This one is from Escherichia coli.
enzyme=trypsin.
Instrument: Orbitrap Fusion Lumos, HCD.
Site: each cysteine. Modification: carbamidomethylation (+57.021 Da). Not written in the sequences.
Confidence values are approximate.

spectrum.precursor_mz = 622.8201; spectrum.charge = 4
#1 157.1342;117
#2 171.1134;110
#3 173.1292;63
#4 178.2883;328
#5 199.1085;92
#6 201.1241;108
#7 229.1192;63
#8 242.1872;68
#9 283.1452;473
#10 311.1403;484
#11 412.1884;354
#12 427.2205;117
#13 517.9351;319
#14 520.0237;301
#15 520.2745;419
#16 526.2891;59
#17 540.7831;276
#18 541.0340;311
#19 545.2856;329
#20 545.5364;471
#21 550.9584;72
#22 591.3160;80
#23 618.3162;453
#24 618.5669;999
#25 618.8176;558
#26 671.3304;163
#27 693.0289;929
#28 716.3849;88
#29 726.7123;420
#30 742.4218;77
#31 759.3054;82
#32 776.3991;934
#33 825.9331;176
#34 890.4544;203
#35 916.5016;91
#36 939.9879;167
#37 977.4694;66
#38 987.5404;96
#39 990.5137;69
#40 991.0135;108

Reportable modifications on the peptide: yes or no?
None.

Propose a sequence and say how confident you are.
YFTPTVEVPICGHATVAAHYVR
Confidence: 99%

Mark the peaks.
- precursor-NH3(4+), 618.57
- y14(2+), 776.40
- y19(3+), 693.03
- precursor-NH3(4+) iso1, 618.82
- b2, 311.14
- a2, 283.15
- y20(4+) iso1, 545.54
- precursor-H2O(4+), 618.32
- y20(3+), 726.71
- y19(4+) iso1, 520.27
- b3, 412.19
- y20(4+), 545.29
- y14(3+), 517.94
- y19(4+), 520.02
- y16(2+), 890.45
- y15(2+), 825.93
- y17(2+), 939.99
- y12(2+), 671.33
- int. PTVE, 427.22
- int. VA, 171.11
- y18(2+) iso1, 991.01
- int. TV, 201.12
- y9, 987.54
- int. TP, 199.11
- y8, 916.50
- y6, 716.38
- y11(2+), 591.32
- y15(3+), 550.96
- y18(2+), 990.51
- int. TV-CO, 173.13
- int. VE, 229.12
- int. PTVEV, 526.29